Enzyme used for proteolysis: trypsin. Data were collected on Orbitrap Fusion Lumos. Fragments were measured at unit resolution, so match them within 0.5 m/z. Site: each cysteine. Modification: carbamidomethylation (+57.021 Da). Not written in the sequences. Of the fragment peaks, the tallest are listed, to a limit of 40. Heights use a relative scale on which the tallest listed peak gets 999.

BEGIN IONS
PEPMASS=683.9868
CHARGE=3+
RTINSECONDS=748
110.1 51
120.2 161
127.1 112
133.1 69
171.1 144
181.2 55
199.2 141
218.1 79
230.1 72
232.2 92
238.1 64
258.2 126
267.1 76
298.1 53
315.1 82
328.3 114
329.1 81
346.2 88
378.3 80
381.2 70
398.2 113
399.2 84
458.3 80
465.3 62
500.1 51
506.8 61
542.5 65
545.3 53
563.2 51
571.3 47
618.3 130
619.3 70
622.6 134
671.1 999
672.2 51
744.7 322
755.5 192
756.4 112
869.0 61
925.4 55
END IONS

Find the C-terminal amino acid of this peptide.
R = arginine.

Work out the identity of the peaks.
y2 +GR at 232.2, y4 +II at 458.3, y5 +C at 618.3, y6 +H at 755.5, y6++ at 378.3, y9++ +SGI at 506.8, y10++ +A at 542.5, y11++ +C at 622.6, y12++ +P at 671.1, y13++ +F at 744.7, b2 +CG at 218.1, b3 +P at 315.1, y3-NH3 at 328.3, b4-H2O at 398.2, b5-H2O at 545.3, a1 at 133.1, immonium H at 110.1, immonium F at 120.2, y5 13C at 619.3, y6 13C at 756.4

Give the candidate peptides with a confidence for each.
CGPTFFPCASGIHCIIGR
Estimated confidence: 99%
Close rivals: nothing close

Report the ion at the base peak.
Assignment for m/z 671.1: y12++, i.e. the last 12 residues (PCASGIHCIIGR), charge 2+.

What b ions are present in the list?
b2 and b3.

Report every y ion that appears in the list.
y2, y4, y5, y6, y9, y10, y11, y12 and y13.